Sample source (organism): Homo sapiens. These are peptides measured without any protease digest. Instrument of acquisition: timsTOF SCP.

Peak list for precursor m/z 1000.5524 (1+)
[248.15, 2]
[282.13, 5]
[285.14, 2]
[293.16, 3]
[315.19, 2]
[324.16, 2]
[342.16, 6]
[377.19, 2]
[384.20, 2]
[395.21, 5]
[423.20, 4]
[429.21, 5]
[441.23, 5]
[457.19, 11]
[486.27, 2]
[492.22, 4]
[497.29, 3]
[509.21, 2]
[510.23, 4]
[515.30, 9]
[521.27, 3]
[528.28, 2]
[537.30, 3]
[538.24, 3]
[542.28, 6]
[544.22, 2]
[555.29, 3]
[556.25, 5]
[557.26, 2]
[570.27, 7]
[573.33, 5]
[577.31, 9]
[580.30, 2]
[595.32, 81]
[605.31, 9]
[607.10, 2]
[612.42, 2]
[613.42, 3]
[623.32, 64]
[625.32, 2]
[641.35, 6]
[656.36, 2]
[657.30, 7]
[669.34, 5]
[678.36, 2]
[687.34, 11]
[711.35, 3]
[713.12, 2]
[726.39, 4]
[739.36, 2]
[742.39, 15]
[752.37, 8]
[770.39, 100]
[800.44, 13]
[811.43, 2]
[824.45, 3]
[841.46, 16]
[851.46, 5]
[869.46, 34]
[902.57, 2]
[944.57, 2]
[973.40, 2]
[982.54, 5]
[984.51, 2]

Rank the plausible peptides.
{"SLLDGHFVL": "99%"}

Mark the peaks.
515.30  y4
687.34  y6
800.44  y7
486.27  b5
623.32  b6
770.39  b7
869.46  b8
497.29  y4-H2O
669.34  y6-H2O
605.31  b6-H2O
752.37  b7-H2O
851.46  b8-H2O
595.32  a6
742.39  a7
841.46  a8
982.54  precursor-H2O
285.14  int HF
342.16  int GHF
384.20  int HFV
423.20  int LDGH
441.23  int GHFV
457.19  int DGHF

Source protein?
Cell cycle checkpoint control protein RAD9A (RAD9A, Q99638), residues 254 to 262.

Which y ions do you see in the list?
y4, y6 and y7.

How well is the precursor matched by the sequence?
Calc. m/z 1000.5462, error +6.2 ppm.